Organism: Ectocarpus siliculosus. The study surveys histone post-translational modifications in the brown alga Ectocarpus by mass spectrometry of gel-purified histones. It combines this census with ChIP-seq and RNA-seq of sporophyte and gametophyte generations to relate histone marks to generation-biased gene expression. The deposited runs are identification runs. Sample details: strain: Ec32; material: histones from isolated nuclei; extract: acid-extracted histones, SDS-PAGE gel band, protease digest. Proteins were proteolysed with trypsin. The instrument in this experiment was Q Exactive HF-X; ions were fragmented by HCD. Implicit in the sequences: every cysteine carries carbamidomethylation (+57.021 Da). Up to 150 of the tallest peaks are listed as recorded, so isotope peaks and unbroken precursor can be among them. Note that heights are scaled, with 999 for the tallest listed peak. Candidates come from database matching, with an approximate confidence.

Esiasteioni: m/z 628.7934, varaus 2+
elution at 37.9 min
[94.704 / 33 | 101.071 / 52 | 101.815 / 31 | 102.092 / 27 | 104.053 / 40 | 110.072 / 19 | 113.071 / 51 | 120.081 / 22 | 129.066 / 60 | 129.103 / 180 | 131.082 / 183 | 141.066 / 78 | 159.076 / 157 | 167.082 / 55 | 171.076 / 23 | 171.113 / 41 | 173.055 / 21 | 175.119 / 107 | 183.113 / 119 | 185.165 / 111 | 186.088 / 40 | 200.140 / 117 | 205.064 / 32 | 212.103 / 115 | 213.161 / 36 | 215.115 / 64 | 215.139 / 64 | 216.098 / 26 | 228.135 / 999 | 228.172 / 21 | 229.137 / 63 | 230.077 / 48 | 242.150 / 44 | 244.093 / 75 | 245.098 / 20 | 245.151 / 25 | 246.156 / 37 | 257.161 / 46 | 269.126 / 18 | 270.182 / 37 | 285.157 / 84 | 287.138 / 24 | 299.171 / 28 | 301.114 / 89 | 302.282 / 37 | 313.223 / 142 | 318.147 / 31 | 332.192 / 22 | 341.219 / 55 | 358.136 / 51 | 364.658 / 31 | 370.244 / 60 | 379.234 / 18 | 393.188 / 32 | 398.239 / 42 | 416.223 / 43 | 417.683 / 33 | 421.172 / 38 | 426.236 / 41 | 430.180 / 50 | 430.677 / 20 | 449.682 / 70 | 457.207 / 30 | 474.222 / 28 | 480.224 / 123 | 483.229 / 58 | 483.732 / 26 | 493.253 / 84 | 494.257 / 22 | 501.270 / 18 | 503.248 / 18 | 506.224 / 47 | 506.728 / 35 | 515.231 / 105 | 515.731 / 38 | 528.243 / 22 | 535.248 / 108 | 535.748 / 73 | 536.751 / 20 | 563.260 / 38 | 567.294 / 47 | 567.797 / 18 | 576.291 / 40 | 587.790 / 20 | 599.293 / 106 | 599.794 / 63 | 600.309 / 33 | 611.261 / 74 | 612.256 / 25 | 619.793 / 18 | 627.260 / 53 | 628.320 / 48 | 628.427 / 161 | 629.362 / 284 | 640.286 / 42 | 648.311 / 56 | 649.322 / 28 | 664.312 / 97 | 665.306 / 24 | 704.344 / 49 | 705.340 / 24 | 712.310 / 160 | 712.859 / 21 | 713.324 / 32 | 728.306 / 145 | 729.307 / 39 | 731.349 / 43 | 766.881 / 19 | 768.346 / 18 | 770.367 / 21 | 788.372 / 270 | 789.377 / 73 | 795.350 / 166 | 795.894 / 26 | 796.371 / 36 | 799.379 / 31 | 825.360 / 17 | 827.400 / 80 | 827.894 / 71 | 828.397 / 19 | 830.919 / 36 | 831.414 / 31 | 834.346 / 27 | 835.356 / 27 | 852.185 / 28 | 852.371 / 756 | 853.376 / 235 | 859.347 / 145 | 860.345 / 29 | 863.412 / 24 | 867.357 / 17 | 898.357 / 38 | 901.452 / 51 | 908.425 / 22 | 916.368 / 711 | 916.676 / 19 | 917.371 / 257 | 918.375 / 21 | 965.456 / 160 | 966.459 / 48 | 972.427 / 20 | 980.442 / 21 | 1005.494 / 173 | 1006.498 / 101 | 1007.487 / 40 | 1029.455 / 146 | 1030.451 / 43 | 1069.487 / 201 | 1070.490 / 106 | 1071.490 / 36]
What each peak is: 228.135 b3, 852.371 y8-CH4SO, 916.368 y8, 917.371 y8 M+1, 853.376 y8-CH4SO M+1, 795.350 y7-CH4SO, 712.310 y6, 965.456 y9-CH4SO, 1029.455 y9, 859.347 y7, 313.223 a4, 480.224 y4, 200.140 a3, 175.119 y1, 515.231 y9^2, 611.261 y5, 449.682 y8-H2O^2, 229.137 b3 M+1, 370.244 a5, 129.066 b2, 483.229 y9-CH4SO^2, 648.311 y6-CH4SO, 341.219 b4, 101.071 a2, 430.180 y7^2, 966.459 y9-CH4SO M+1, 506.224 y9-H2O^2, 416.223 y4-CH4SO, 1030.451 y9 M+1, 398.239 b5, 104.053 M immonium, 898.357 y8-H2O, 515.731 y9^2 M+1, 421.172 y7-H2O^2, 270.182 int. GVI, 246.156 y2, 506.728 y9-H2O^2 M+1, 393.188 y3, 318.147 int. IGM(ox), 860.345 y7 M+1, 483.732 y9-CH4SO^2 M+1, 918.375 y8 M+2, 619.793 prec-H2O^2
Possible peptides: {"AGVIGM(ox)TMSM(ox)AR": "85%", "AGVIGMTM(ox)SM(ox)AR": "15%"}
The peaks do not settle the modification site.
Molecular formula: C49H89N15O17S3; Bond coverage: 10 of 11; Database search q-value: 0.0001; From protein: 3-oxoacyl-[acyl-carrier-protein] reductase (Esi_0002_0211, D7FQ82); Location: 205-216; Organism: Ectocarpus siliculosus; Neutral mass: 1255.572 Da